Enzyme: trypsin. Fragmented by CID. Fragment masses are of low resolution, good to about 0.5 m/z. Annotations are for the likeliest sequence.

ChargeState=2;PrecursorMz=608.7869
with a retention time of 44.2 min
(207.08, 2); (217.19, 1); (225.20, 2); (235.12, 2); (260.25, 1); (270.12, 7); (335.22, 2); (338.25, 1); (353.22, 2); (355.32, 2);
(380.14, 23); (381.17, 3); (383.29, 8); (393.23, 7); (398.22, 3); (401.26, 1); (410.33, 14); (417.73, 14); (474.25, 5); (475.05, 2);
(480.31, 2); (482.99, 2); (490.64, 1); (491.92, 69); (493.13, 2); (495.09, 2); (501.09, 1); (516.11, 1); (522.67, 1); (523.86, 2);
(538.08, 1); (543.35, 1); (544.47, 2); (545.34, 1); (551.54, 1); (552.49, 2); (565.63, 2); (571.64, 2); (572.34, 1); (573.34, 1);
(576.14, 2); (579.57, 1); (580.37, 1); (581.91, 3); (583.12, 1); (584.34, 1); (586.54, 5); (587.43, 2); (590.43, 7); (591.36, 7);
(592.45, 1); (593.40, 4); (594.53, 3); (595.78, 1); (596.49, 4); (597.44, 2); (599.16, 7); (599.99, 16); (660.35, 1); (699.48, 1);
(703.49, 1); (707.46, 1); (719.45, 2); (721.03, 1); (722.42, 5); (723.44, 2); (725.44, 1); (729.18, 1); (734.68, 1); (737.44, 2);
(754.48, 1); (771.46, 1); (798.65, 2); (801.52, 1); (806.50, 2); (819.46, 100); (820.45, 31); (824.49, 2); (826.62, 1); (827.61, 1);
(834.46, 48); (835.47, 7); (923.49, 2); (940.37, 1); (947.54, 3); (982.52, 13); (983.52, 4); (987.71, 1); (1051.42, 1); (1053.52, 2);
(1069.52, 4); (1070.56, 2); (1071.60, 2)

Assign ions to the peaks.
mz,ion
393.23,y3 +SMR
593.40,y5 +TV
722.42,y6 +E
819.46,y7 +P
410.33,y7^2
982.52,y8 +Y
491.92,y8^2
1069.52,y9 +S
235.12,b2 +FS
398.22,b3 +Y
824.49,b7
474.25,y4-H2O
380.14,b3-H2O
806.50,b7-H2O
599.99,precursor-H2O^2
723.44,y6 M+1
820.45,y7 M+1
983.52,y8 M+1
1070.56,y9 M+1

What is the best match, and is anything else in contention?
- FSYPETVSMR (almost certain, 99%)

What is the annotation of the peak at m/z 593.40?
Ion: y5. m/z: 593.40. Corresponds to the last 5 residues (TVSMR), charge 1+.